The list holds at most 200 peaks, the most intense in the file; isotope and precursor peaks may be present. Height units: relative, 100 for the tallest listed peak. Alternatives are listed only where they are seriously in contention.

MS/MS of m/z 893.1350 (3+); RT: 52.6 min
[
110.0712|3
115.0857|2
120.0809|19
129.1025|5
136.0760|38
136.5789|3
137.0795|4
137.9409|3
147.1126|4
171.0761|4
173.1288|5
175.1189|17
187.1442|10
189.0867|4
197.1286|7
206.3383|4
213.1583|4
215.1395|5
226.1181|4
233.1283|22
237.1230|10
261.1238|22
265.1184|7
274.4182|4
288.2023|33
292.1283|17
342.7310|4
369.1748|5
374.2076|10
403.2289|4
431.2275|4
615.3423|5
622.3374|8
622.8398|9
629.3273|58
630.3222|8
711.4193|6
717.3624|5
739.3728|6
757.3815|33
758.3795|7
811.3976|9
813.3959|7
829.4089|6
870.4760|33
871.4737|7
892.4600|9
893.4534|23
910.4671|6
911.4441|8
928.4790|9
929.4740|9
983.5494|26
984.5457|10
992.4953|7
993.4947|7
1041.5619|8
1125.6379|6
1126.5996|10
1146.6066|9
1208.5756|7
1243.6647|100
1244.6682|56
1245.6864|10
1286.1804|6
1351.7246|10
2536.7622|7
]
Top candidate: VSLSNQEAVITYQPYLIQPEDLR via the M+1 peak, strong, 90%
Calculated monoisotopic mass: 2675.3806 Da; Bond coverage: 12 of 22; From protein: Copper-transporting ATPase 2 (ATP7B, P35670); Protein's organism: Homo sapiens
Ions assigned: [(175.1189, "y1"), (288.2023, "y2"), (403.2289, "y3"), (757.3815, "y6"), (870.4760, "y7"), (983.5494, "y8"), (1146.6066, "y9"), (1243.6647, "y10"), (622.3374, "y10++"), (629.3273, "b6"), (829.4089, "b8"), (928.4790, "b9"), (1041.5619, "b10"), (739.3728, "y6-H2O"), (811.3976, "b8-H2O"), (910.4671, "b9-H2O"), (911.4441, "b9-NH3"), (187.1442, "internal-IT-CO"), (197.1286, "internal-IT-H2O"), (213.1583, "internal-VI"), (215.1395, "internal-IT"), (226.1181, "internal-QP"), (233.1283, "internal-PY-CO"), (237.1230, "internal-TY-CO"), (261.1238, "internal-PY"), (265.1184, "internal-TY"), (292.1283, "internal-YQ"), (374.2076, "internal-PYL"), (136.0760, "Imm-Y"), (137.0795, "Imm-Y iso1"), (622.8398, "y10++ iso1"), (758.3795, "y6 iso1"), (871.4737, "y7 iso1"), (929.4740, "b9 iso1"), (984.5457, "y8 iso1"), (1244.6682, "y10 iso1")]

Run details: Taxon: Homo sapiens. Digest: trypsin. Peptide fragmentation: HCD.